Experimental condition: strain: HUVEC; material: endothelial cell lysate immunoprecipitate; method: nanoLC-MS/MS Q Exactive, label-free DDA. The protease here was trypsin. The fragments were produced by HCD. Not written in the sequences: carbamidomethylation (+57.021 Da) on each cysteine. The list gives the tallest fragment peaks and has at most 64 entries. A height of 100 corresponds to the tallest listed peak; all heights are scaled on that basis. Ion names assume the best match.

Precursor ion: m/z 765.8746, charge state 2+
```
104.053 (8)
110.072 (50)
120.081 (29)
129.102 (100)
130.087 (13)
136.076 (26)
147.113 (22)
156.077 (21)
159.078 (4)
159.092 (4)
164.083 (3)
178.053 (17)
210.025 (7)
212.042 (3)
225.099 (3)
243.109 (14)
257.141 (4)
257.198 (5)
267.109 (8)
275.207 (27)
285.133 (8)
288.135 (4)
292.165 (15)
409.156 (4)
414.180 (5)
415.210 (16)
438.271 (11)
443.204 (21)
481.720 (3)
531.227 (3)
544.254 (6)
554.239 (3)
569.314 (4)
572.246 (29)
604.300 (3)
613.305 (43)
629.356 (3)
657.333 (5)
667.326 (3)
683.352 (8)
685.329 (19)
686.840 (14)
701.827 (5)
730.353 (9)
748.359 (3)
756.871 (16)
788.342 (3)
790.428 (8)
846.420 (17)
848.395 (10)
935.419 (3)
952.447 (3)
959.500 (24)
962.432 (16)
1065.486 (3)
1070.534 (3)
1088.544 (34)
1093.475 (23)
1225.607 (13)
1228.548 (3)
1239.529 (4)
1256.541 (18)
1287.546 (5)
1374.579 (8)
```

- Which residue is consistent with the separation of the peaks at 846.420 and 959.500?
  A difference of 113.080 is observed; it matches leucine or isoleucine (L/I), residue mass 113.084.

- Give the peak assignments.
  y1 147.113
y2 275.207
y3 438.271
y4 569.314
y5 683.352
y6 846.420
y7 959.500
y8 1088.544
y9 1225.607
y9++ 613.305
y10++ 686.840
y11++ 730.353
b2 159.078
b4 443.204
b5 572.246
b6 685.329
b7 848.395
b8 962.432
b8++ 481.720
b9 1093.475
b10 1256.541
y1-H2O 129.102
y1-NH3 130.087
y2-H2O 257.198
y8-H2O 1070.534
y9-H2O++ 604.300
b3-H2O 288.135
b5-H2O 554.239
b6-H2O 667.326
a4 415.210
a5 544.254
a6 657.333
a9 1065.486
a10 1228.548
p-H2O++ 756.871
int(FH-CO) 257.141
int(HE) 267.109
int(FH) 285.133
int(YK) 292.165
int(YNM) 409.156
int(FHE) 414.180
Imm-M 104.053
Imm-H 110.072
Imm-F 120.081
Imm-Y 136.076

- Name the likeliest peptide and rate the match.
  ASFHELYNMYKK, 99%